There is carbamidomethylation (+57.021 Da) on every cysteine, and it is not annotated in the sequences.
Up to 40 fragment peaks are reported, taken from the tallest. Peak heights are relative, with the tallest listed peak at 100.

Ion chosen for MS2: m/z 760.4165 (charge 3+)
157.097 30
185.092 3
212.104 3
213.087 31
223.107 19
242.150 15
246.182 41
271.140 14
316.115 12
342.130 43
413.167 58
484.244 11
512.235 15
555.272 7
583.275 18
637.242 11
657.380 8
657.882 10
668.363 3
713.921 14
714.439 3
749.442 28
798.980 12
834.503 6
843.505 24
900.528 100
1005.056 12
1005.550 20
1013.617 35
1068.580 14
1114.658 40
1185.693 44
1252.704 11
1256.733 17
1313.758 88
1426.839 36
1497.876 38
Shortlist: {"GVNPDEAVALGAATLGGVLRGDVK": "almost certain"}
Formula: C98H167N29O33
Explained intensity: 91%
Neutral mass: 2278.228 Da
Fragment matches: y(2)+ at 246.18; y(8)+ at 843.51; y(9)+ at 900.53; y(10)+ at 1013.62; y(11)+ at 1114.66; y(12)+ at 1185.69; y(13)+ at 1256.73; y(14)+ at 1313.76; y(14)++ at 657.38; y(15)+ at 1426.84; y(15)++ at 713.92; y(16)+ at 1497.88; y(16)++ at 749.44; y(17)++ at 798.98; y(18)++ at 834.50; y(21)++ at 1005.06; b(2)+ at 157.10; b(3)+ at 271.14; internal PD-CO at 185.09; internal NP at 212.10; internal PD at 213.09; internal AVA at 242.15; internal DEA at 316.12; internal PDE at 342.13; internal PDEA at 413.17; internal PDEAV at 512.24; internal PDEAVA at 583.28; y(14)++ isotope at 657.88; y(21)++ isotope at 1005.55

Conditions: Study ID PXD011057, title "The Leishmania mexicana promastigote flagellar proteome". organism=Leishmania mexicana MHOM/GT/2001/U1103. Sample details: run type: fraction series; time: promastigote stage; material: deflagellated cell bodies; extract: detergent-soluble (1% octylglucoside supernatant); fraction: gel slice 3. For digestion, trypsin was used. The peptides were measured on Q Exactive.